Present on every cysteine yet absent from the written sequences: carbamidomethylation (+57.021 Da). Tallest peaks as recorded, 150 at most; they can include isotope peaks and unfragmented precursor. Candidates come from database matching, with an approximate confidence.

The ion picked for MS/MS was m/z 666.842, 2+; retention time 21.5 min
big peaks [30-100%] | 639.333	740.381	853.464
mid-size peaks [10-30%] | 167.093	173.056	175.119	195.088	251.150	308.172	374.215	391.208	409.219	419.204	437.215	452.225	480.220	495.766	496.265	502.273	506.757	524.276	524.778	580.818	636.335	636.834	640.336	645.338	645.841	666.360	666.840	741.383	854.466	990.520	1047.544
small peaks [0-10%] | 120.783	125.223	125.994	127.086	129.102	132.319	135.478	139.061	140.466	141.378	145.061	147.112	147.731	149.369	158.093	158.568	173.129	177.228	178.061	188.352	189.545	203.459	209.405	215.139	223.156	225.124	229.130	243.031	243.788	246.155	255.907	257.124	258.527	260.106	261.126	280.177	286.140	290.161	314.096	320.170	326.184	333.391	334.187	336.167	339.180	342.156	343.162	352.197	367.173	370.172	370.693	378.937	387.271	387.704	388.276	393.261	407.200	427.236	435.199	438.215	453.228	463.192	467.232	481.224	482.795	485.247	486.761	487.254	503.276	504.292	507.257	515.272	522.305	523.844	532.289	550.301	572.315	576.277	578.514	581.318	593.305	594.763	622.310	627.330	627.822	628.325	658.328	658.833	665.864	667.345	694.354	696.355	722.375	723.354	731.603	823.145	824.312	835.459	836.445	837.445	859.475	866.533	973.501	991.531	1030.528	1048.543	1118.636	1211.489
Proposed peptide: (carb)-ELGHLTHQQAR (0.99)
Mods: carbamylation on the N-terminus
Monoisotopic mass: 1331.6694 Da
Share of listed intensity explained: 73%
From protein: Endoplasmic reticulum transmembrane helix translocase (ATP13A1, Q9HD20)
Order taken from the database: none
Peaks accounted for:
740.381: y6
853.464: y7
639.333: y5
741.383: y6 M+1
480.220: b4
173.056: b1
1047.544: y9
854.466: y7 M+1
495.766: y8^2
524.276: y9^2
666.360: a6
580.818: y10^2
502.273: y4
175.119: y1
308.172: int. LGH
195.088: int. GH
251.150: int. HL
167.093: int. GH-CO
990.520: y8
524.778: y9^2 M+1
640.336: y5 M+1
452.225: a4
409.219: int. GHLT
666.840: parent^2
496.265: y8^2 M+1
374.215: y3
1048.543: y9 M+1
286.140: b2
658.328: parent-NH3^2
991.531: y8 M+1
223.156: int. HL-CO
215.139: int. LT
145.061: a1
581.318: y10^2 M+1
667.345: parent^2 M+1
246.155: y2
593.305: b5
836.445: y7-NH3
658.833: parent-NH3^2 M+1
486.761: y8-H2O^2
835.459: y7-H2O
487.254: y8-NH3^2
427.236: y7^2
622.310: y5-NH3
343.162: b3
367.173: int. THQ
485.247: y4-NH3
1030.528: y9-NH3
722.375: y6-H2O
370.693: y6^2
481.224: b4 M+1
837.445: y7-NH3 M+1
257.124: int. QQ
320.170: y5^2
723.354: y6-NH3
352.197: int. HLT
453.228: a4 M+1
973.501: y8-NH3
503.276: y4 M+1
334.187: int. HLT-H2O
694.354: b6
515.272: y9-H2O^2
229.130: y2-NH3
407.200: b7-H2O^2
158.093: y1-NH3

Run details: The sample material stems from Homo sapiens. For digestion, trypsin was used. For these spectra the fragmentation method was HCD.